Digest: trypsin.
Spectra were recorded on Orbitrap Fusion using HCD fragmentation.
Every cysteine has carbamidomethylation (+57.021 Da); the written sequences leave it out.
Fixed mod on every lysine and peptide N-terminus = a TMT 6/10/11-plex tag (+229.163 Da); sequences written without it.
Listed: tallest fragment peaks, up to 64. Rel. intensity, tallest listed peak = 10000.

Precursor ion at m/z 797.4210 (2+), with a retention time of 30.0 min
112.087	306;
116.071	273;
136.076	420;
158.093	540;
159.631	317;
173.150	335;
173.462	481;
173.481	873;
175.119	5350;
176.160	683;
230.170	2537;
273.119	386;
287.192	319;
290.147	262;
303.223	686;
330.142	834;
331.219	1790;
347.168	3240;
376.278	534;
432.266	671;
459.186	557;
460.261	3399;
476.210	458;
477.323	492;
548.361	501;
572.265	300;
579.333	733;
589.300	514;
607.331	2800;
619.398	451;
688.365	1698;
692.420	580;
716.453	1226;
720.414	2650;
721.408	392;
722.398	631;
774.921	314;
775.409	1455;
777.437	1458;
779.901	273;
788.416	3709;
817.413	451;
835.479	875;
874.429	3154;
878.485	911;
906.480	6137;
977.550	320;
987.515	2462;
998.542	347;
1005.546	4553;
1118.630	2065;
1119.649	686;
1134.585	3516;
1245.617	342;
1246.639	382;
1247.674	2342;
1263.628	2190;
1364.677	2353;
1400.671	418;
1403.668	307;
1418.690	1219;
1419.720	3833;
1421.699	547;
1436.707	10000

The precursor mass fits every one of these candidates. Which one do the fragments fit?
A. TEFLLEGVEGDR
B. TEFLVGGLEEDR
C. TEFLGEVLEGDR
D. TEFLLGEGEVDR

C (TEFLGEVLEGDR). b and y ions that find a matching peak: 15 for A, 11 for B, 21 for C and 11 for D.

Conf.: confident, 99%
Ions assigned: 175.119 -> y1, 290.147 -> y2, 347.168 -> y3, 476.210 -> y4, 589.300 -> y5, 688.365 -> y6, 817.413 -> y7, 874.429 -> y8, 987.515 -> y9, 1134.585 -> y10, 1263.628 -> y11, 331.219 -> b1, 460.261 -> b2, 607.331 -> b3, 720.414 -> b4, 777.437 -> b5, 906.480 -> b6, 1005.546 -> b7, 1118.630 -> b8, 1247.674 -> b9, 1419.720 -> b11, 158.093 -> y1-17, 273.119 -> y2-17, 330.142 -> y3-17, 459.186 -> y4-17, 572.265 -> y5-17, 1245.617 -> y11-18, 303.223 -> a1, 432.266 -> a2, 579.333 -> a3, 692.420 -> a4, 878.485 -> a6, 977.550 -> a7, 788.416 -> precursor-18^2+, 112.087 -> imm(R-17), 230.170 -> whole tag